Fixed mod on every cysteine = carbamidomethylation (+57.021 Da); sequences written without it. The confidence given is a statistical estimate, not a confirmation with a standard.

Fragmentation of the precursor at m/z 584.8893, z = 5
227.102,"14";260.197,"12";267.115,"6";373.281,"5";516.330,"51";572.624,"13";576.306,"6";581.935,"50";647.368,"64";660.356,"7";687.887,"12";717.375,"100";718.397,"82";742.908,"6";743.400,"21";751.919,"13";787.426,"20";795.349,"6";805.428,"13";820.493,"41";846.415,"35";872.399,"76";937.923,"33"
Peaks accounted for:
- y(2), 260.197
- y(3), 373.281
- y(7), 820.493
- b(15)++, 872.399
- b(15)+++, 581.935
- b(16)++, 937.923
- b(7)-H2O, 846.415
- a(2), 267.115
Rank 1: MYKNIVDGDHRMEPGMPESFNVLIK
Reliability: probable
Chemical formula: C128H202N34O38S3 | Error: +0.7 ppm | Explained intensity: 38% | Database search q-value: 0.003 | From protein: DNA-directed RNA polymerase subunit beta (rpoB, Q88QP2) | Position in protein: 1319-1343 | Species: Pseudomonas putida | Neutral mass: 2919.410 Da | Residues the ladder does not order: M1-G15, P17-E18, S19-V22, I24-K25

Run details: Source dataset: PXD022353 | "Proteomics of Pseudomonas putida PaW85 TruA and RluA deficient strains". The sample derives from Pseudomonas putida KT2440. Sample conditions: strain: PaW85 (KT2440 isogenic); material: whole cells; genotype: wild type; medium: M9 glucose + casamino acids; time: mid-log phase. enzyme=trypsin. For these measurements the instrument was LTQ Orbitrap XL.